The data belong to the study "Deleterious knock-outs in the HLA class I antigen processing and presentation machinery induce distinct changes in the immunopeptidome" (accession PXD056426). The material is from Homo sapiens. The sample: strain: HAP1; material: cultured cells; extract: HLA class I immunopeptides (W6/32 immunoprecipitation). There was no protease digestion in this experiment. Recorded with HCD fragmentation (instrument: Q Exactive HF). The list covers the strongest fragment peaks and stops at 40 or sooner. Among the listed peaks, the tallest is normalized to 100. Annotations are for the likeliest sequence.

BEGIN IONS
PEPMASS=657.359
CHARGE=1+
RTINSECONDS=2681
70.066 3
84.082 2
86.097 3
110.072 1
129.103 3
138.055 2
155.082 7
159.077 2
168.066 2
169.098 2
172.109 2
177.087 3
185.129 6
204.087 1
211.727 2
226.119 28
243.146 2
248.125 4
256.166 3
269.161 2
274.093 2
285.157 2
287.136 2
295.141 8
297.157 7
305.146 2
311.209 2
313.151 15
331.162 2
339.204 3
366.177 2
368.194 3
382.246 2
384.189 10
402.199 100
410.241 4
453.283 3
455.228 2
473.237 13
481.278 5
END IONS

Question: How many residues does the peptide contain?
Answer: It contains 8 residues.

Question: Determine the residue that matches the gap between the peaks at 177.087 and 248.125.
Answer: The interval measures 71.038 and matches alanine (A), residue mass 71.037.

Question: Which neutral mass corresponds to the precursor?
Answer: 656.352 Da, found by subtracting 1.00728 from the m/z and multiplying the difference by 1.

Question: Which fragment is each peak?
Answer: 177.087 (y2 +SA) | 248.125 (y3 +A) | 305.146 (y4 +G) | 402.199 (y5 +P) | 473.237 (y6 +A) | 185.129 (b2 +LA) | 256.166 (b3 +A) | 410.241 (b5 +PG) | 481.278 (b6 +A) | 159.077 (y2-H2O) | 287.136 (y4-H2O) | 384.189 (y5-H2O) | 455.228 (y6-H2O) | 382.246 (a5) | 453.283 (a6) | 155.082 (int(PG)) | 169.098 (int(AP)) | 226.119 (int(APG)) | 297.157 (int(AAPG)) | 313.151 (int(PGAS)) | 70.066 (immonium P) | 86.097 (immonium L/I)

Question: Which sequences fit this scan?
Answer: LAAPGASA
P(correct): 99%
Runners-up: none in contention

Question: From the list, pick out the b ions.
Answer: b2, b3, b5 and b6.

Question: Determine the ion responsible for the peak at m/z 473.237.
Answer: It is y6 at m/z 473.237: the last 6 residues (APGASA), charge 1+.

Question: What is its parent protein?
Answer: Voltage-dependent calcium channel subunit alpha-2/delta-2 (CACNA2D2, Q9NY47), residues 54 to 61.